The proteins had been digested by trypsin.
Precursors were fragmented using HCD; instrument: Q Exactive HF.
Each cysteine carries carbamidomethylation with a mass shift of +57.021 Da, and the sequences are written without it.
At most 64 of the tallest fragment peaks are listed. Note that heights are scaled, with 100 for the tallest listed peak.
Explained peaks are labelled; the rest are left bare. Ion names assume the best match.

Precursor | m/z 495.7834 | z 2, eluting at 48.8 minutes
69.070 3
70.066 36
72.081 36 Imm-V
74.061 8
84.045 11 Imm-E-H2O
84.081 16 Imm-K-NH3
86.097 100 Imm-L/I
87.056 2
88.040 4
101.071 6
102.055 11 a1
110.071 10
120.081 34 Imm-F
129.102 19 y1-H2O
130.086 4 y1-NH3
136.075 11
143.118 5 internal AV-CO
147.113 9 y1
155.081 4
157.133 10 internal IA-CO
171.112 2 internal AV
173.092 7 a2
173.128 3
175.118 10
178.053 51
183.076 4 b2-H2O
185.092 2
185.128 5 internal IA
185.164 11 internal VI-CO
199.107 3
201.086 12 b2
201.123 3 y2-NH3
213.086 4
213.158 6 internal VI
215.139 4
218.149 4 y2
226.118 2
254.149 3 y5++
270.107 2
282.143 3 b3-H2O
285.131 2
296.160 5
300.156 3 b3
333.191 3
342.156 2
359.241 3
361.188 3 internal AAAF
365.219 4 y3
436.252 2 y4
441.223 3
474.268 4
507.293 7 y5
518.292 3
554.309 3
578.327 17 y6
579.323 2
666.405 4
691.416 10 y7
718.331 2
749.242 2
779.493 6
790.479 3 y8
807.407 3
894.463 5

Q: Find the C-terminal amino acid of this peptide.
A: Residue: lysine (K).

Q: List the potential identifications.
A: EAVIAAAFAK (99%)